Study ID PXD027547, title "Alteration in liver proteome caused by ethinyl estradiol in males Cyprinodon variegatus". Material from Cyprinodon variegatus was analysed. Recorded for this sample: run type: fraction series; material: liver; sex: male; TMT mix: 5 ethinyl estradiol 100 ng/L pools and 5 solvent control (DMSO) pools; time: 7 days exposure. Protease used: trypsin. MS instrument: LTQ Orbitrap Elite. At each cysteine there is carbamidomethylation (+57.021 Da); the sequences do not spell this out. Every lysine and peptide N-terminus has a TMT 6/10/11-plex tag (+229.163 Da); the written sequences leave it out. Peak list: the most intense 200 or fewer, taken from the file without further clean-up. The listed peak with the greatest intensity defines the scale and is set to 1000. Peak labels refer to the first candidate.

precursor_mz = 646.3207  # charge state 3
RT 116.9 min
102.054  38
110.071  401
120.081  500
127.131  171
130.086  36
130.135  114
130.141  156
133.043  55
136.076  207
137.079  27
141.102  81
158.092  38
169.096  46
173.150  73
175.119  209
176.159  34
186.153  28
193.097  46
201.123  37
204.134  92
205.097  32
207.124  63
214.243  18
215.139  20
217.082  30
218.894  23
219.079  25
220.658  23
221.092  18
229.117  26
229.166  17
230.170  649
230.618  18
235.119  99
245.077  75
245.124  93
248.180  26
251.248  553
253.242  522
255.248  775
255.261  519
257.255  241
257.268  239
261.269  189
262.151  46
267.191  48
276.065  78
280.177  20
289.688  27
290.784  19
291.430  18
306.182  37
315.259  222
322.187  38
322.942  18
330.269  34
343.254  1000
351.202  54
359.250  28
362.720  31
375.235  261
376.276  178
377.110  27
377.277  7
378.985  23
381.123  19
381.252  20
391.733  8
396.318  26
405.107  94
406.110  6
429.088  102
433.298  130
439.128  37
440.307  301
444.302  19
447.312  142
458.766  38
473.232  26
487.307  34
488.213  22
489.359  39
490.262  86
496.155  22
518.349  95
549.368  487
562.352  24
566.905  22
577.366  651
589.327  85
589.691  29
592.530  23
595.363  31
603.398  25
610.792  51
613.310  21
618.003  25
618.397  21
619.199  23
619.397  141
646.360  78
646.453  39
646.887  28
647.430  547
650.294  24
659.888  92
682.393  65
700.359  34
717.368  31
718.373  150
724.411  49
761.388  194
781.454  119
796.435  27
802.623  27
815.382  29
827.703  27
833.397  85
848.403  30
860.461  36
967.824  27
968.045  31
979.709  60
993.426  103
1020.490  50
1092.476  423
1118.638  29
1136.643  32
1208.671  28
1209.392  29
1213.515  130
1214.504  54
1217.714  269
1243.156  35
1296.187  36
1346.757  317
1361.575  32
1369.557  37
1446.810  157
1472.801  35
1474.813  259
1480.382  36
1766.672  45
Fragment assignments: 175.119 (y1 +R), 262.151 (y2 +S), 375.235 (y3 +L), 490.262 (y4 +D), 589.327 (y5 +V), 718.373 (y6 +E), 833.397 (y7 +D), 993.426 (y8 +C), 1213.515 (y10 +GY), 343.254 (b1 +I), 440.307 (b2 +P), 577.366 (b3 +H), 362.720 (b4²⁺ +F), 781.454 (b5 +G), 158.092 (y1-NH3), 245.124 (y2-NH3), 473.232 (y4-NH3), 700.359 (y6-H2O), 815.382 (y7-H2O), 488.213 (y8-H2O²⁺), 315.259 (a1), 549.368 (a3), 381.123 (int GYC), 405.107 (int CDE), 439.128 (int YCD), 102.054 (E immonium), 110.071 (H immonium), 120.081 (F immonium), 133.043 (C(cam) immonium), 136.076 (Y immonium), 230.170 (cleaved tag), 127.131 (tag reporter), 130.135 (tag reporter), 130.141 (tag reporter), 137.079 (Y immonium M+1), 406.110 (int CDE M+1)
Best match: IPHFGYCDEVDLSR, confident
Molecular formula: C83[13C]4H130N21[15N]O26S | Calculated monoisotopic mass: 1935.9352 Da | Precursor mass error: +2.6 ppm | Intensity explained: 42% | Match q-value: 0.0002 | Organism: Cyprinodon variegatus | Neutral mass: 1935.940 Da